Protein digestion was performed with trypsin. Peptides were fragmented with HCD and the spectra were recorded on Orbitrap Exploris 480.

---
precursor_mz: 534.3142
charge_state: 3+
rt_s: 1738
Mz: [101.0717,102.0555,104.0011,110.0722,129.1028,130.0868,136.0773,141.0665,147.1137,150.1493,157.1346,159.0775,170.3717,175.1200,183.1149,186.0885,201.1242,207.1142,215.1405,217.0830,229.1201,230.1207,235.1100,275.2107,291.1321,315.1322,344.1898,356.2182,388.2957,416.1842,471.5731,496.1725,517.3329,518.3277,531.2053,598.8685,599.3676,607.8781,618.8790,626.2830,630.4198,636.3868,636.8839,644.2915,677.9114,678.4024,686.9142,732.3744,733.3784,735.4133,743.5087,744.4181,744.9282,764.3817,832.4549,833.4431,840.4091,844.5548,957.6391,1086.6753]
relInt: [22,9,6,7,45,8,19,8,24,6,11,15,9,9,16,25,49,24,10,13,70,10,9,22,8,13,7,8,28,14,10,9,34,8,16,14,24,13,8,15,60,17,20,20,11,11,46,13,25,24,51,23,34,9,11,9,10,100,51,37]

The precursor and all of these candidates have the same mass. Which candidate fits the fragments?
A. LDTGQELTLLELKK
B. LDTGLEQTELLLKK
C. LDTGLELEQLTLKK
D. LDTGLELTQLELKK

Answer: A

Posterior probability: 99%
Labelled peaks: 101.0717 -> imm Q, 102.0555 -> imm E, 129.1028 -> y1-H2O, 130.0868 -> y1-NH3, 141.0665 -> internal TG-H2O, 147.1137 -> y1, 159.0775 -> internal TG, 186.0885 -> internal GQ, 201.1242 -> a2, 215.1405 -> internal LT, 217.0830 -> internal DT, 229.1201 -> b2, 230.1207 -> b2 13C, 275.2107 -> y2, 315.1322 -> internal GQE, 356.2182 -> internal LLE, 388.2957 -> y3, 517.3329 -> y4, 598.8685 -> y10-H2O^2, 599.3676 -> y10-NH3^2, 607.8781 -> y10^2, 626.2830 -> b6-H2O, 630.4198 -> y5, 636.3868 -> y11^2, 636.8839 -> y11^2 13C, 644.2915 -> b6, 677.9114 -> y12-H2O^2, 678.4024 -> y12-NH3^2, 686.9142 -> y12^2, 735.4133 -> y13-H2O^2, 743.5087 -> y6, 744.4181 -> y13^2, 840.4091 -> b8-H2O, 844.5548 -> y7, 957.6391 -> y8, 1086.6753 -> y9